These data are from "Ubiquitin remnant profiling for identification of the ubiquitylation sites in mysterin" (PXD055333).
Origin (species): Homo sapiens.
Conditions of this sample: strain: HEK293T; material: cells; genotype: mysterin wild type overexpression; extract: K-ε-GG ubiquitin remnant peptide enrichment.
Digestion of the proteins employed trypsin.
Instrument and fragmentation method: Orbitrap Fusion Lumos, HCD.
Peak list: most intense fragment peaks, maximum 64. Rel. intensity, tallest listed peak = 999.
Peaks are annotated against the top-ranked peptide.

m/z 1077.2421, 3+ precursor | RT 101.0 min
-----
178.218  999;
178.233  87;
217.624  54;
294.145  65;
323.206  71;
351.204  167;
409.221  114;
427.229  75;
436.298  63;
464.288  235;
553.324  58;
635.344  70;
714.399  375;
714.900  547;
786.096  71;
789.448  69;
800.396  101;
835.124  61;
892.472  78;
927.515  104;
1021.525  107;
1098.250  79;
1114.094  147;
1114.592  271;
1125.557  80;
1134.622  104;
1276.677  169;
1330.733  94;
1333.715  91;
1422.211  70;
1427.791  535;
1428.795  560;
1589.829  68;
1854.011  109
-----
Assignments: y5 = 635.344 | y8 +GLS = 892.472 | y9 +E = 1021.525 | y10 +I = 1134.622 | y12 +PV = 1330.733 | y13 +P = 1427.791 | y13 2+ = 714.399 | y16 +PSK[GG] = 1854.011 | y16 2+ = 927.515 | y19 2+ +PFE = 1114.094 | y22 2+ +PEV = 1276.677 | b3-H2O = 294.145 | internal-PGPV = 351.204 | internal-PSK[GG]-H2O = 409.221 | internal-PSK[GG] = 427.229 | internal-PGPVI = 464.288 | internal-PFEPSK[GG] = 800.396 | y13 2+ 13C = 714.900 | y19 2+ 13C = 1114.592 | y13 13C = 1428.795
What it could be:
  [Acetyl]-ATPGPVIPEVPFEPSK[GG]PPVIEGLSPTVYR, fairly confident
Formula: C150H233N35O44; Explained intensity: 68%; Backbone bonds with an ion: 9 of 28; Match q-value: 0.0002; Protein's organism: Homo sapiens; Neutral mass: 3228.704 Da